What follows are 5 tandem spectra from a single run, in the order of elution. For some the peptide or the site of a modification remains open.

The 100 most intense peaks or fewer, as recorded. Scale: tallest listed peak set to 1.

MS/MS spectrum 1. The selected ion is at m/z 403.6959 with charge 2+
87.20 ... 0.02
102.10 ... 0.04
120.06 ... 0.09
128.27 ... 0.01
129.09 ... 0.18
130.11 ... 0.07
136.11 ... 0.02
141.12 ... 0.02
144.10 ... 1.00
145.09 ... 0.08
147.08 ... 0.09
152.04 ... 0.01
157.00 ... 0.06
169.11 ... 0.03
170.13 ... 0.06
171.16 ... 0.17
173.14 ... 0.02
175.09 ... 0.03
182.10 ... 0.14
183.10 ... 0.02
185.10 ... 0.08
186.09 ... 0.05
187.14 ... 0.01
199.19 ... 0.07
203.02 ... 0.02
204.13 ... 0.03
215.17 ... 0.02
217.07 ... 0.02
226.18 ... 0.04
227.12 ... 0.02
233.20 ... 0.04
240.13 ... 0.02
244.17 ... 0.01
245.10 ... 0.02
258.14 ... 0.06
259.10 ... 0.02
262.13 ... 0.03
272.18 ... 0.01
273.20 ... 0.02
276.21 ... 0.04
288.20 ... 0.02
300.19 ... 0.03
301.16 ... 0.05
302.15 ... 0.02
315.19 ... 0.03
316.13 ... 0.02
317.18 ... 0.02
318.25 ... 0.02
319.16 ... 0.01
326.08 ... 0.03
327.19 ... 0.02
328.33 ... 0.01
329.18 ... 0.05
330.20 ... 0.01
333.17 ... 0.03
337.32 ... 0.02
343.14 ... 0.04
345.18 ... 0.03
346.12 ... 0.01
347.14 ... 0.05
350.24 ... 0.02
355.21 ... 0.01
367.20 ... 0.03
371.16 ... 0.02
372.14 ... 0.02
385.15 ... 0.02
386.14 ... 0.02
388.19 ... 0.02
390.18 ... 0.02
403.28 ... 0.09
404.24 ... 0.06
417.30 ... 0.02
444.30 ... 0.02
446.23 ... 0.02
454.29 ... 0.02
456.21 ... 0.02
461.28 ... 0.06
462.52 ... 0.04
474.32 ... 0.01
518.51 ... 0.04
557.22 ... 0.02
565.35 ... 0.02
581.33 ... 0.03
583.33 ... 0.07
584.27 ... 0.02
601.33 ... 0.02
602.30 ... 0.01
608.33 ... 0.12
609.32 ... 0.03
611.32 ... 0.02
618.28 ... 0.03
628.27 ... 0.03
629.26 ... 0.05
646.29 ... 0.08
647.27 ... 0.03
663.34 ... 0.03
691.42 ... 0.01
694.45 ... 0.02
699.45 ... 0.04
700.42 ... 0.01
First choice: unidentified
Measured neutral mass: 805.377 Da

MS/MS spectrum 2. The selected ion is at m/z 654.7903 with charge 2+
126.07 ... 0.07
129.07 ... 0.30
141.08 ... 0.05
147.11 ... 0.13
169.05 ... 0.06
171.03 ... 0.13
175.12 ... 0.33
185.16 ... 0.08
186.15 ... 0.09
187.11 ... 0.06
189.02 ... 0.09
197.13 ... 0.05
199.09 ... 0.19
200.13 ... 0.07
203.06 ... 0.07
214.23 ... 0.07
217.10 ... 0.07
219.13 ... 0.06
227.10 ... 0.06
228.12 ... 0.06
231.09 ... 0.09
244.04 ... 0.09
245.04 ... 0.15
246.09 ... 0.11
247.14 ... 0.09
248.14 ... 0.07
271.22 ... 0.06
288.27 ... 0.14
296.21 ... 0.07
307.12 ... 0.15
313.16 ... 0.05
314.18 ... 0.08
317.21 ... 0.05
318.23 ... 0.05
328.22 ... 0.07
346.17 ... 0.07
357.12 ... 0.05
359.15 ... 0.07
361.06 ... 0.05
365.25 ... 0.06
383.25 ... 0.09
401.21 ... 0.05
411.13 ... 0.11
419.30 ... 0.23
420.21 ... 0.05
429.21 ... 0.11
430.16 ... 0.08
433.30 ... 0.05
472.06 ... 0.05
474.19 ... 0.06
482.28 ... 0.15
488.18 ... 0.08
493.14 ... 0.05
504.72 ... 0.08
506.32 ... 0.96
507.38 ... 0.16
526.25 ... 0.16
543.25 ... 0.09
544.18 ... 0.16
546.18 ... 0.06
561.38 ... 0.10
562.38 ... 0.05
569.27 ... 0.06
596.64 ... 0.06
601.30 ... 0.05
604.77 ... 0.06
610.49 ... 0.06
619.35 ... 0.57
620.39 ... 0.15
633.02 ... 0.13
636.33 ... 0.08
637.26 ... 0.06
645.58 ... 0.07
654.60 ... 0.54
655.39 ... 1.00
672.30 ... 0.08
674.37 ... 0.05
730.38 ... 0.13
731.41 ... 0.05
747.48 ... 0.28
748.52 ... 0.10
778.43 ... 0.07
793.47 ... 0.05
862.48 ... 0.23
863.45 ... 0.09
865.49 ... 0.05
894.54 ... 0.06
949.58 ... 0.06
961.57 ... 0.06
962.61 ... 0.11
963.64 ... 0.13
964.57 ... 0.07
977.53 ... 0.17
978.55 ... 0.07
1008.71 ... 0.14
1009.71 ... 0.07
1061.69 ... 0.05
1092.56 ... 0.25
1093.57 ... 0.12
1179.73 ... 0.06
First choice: unassigned
Measured neutral mass: 1307.566 Da

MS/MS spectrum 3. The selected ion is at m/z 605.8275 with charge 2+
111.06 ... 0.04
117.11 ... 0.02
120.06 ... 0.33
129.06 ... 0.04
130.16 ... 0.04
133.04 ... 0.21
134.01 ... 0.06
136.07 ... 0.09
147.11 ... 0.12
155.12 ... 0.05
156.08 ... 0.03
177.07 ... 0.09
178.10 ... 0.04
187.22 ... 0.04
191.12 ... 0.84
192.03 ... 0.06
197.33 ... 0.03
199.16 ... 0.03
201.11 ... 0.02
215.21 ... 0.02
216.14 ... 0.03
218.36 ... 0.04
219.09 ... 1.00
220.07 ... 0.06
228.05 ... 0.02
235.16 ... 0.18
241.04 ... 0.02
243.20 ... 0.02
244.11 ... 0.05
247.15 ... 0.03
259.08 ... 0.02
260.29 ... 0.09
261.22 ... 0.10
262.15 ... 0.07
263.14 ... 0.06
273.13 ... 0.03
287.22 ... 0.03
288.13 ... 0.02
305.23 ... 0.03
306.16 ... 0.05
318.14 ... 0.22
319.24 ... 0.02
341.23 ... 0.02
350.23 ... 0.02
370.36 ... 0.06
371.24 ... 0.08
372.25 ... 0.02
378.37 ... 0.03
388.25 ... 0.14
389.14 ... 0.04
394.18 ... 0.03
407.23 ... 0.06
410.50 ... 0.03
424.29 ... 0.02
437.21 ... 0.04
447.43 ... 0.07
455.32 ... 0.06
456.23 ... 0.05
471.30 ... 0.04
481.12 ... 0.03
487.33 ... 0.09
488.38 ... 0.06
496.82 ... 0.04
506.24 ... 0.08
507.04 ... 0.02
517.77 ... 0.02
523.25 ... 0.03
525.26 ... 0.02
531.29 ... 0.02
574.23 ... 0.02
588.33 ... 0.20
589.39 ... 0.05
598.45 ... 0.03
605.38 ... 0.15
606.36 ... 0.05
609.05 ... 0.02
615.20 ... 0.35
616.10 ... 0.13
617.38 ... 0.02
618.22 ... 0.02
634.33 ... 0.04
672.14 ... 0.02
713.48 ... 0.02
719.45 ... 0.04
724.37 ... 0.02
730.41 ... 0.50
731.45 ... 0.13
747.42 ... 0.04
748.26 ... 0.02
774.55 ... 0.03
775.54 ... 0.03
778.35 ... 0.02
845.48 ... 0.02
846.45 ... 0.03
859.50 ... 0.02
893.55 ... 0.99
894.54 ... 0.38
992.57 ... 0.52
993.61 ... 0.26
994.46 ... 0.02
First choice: unknown
Measured neutral mass: 1209.640 Da

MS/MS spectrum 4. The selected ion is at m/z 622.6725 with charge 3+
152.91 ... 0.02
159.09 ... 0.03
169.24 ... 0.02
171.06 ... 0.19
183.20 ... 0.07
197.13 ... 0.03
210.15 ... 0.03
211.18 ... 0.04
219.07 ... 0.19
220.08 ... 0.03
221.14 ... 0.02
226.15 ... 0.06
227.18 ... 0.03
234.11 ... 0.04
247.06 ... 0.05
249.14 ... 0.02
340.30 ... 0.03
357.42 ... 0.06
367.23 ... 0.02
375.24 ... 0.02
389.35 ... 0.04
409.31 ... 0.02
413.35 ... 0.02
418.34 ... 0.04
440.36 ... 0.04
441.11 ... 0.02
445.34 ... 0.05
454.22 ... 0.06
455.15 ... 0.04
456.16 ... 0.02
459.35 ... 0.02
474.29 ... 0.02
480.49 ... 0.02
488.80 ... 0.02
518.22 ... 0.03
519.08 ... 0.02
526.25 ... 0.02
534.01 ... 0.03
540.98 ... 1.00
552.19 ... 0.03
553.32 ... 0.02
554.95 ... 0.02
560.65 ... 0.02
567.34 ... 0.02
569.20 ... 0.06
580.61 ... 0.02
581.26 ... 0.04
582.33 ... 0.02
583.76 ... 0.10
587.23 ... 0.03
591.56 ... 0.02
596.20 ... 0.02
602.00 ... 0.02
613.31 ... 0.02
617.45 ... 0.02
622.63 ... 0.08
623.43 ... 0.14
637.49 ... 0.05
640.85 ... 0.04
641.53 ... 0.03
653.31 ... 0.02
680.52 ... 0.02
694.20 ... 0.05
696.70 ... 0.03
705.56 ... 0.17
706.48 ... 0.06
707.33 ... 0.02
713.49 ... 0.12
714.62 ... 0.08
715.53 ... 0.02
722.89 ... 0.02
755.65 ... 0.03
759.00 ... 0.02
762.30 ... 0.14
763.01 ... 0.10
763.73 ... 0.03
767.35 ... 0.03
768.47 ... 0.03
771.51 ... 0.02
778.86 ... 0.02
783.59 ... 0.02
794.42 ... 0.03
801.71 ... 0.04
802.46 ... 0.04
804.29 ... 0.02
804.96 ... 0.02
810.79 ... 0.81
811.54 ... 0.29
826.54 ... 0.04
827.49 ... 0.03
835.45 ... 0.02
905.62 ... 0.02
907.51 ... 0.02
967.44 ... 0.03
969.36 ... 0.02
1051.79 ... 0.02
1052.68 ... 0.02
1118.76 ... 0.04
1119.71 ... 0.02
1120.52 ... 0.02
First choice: DMPLEDNPKLPVVALSK (prob. 0.98)
Molecular formula: C83H140N20O26S
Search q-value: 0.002
Protein's organism: Ruminiclostridium cellulolyticum
Measured neutral mass: 1864.996 Da
Explained peaks:
a2 219.07
y2 234.11
b2 247.06
y4 418.34
y15+++ 540.98
y11++ 583.76
y12++ 640.85
y13++ 705.56
y7 713.49
y14++ 762.30
y15++ 810.79
y8 826.54
y8 isotope 827.49
y10 1051.79

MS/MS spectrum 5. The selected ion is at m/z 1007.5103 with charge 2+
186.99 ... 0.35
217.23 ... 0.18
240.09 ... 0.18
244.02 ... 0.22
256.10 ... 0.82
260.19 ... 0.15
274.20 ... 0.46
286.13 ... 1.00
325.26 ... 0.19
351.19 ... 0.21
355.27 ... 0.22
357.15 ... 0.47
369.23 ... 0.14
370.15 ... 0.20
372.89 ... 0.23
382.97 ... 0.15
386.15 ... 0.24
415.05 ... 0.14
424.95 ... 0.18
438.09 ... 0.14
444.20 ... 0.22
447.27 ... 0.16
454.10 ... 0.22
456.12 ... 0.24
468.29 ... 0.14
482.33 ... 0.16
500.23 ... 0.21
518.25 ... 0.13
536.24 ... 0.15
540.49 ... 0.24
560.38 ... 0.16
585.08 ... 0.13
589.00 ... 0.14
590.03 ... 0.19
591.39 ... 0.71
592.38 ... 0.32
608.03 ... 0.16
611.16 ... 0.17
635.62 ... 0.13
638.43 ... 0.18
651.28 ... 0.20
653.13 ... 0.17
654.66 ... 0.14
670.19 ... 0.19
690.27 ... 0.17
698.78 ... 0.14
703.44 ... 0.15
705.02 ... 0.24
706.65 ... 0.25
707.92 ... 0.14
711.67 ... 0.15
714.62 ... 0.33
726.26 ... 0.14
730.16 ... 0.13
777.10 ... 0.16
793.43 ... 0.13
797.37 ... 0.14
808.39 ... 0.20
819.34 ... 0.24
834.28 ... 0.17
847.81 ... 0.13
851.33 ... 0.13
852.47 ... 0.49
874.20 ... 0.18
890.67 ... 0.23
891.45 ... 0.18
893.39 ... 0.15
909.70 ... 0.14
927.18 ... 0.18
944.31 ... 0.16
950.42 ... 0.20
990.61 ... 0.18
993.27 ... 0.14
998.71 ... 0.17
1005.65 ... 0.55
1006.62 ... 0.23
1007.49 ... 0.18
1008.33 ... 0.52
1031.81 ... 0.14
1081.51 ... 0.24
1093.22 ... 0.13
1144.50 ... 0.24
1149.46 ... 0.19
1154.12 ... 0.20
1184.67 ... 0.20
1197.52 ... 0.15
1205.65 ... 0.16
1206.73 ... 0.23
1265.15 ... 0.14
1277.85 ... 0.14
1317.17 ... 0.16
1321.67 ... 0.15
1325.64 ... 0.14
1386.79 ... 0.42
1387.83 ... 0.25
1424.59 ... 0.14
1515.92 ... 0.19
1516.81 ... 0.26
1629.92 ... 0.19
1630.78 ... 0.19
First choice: unidentified
Measured neutral mass: 2013.006 Da

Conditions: A four-species synthetic wetland community (cellulolytic fermenter, sulfate reducer, hydrogenotrophic and acetoclastic methanogens) was grown on cellulose for 7 days, with or without daily sulfate addition, to study cross-feeding and the response to sulfate intrusion. Cell pellets lysed in SDS/DTT buffer at 60 °C, TCA/acetone precipitation, filter-aided sample preparation with Trypsin/LysC digestion; 2D-LC-MS/MS, label-free, on an Orbitrap instrument. Conditions of this sample: organism: Ruminiclostridium cellulolyticum + Desulfovibrio vulgaris + Methanospirillum hungatei + Methanosaeta concilii; strain: H10 + Hildenborough + JF-1 + GP6; material: cells (quad-culture cell pellet); medium: modified VM medium with 10 g/L cellulose. Peptides were generated by digestion with trypsin. The mass spectrometer used was LTQ Orbitrap Elite, with HCD as the fragmentation method. Expect fragment mass errors of up to 0.5 m/z.